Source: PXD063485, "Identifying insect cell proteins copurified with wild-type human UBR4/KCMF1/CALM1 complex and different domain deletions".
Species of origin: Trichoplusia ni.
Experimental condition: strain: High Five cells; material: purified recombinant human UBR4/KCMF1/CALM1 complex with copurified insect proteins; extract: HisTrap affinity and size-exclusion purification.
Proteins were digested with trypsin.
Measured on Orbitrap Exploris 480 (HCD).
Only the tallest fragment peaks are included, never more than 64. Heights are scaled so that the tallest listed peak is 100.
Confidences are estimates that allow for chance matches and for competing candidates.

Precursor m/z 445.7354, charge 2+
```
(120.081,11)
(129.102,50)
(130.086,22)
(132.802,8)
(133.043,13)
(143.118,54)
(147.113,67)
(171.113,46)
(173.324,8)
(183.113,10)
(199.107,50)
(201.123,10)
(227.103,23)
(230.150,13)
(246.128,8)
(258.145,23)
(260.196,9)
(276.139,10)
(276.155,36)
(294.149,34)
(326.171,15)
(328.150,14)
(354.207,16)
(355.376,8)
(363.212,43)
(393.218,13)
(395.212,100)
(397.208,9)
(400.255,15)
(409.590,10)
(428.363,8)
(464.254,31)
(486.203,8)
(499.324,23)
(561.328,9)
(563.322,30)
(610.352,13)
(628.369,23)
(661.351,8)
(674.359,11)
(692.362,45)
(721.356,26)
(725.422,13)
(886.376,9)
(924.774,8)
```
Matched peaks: 395.212 is y7^2 | 147.113 is y1 | 199.107 is b2 | 129.102 is y1-H2O | 171.113 is a2 | 692.362 is y6 | 363.212 is y7-CH4SO^2 | 294.149 is y2 | 464.254 is y4 | 563.322 is y5 | 227.103 is internal PE | 499.324 is y5-CH4SO | 628.369 is y6-CH4SO | 130.086 is y1-NH3 | 400.255 is y4-CH4SO | 326.171 is internal PEV | 328.150 is b3 | 230.150 is y2-CH4SO | 725.422 is y7-CH4SO | 393.218 is y3 | 674.359 is y6-H2O | 276.139 is y2-H2O | 397.208 is internal PEVA
Best hit: TPEVAVM(+15.99)K [99%]
PTMs: oxidation on M7 | Molecular formula: C38H67N9O13S | Theoretical neutral mass: 889.4579 Da | Backbone bonds with an ion: 7 of 7 | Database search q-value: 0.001 | Source protein: RE1-silencing transcription factor-like isoform X4 (LOC113493546, A0A7E5VGK3) | Position in protein: 116-123 | Organism: Trichoplusia ni | Precursor neutral mass: 889.456 Da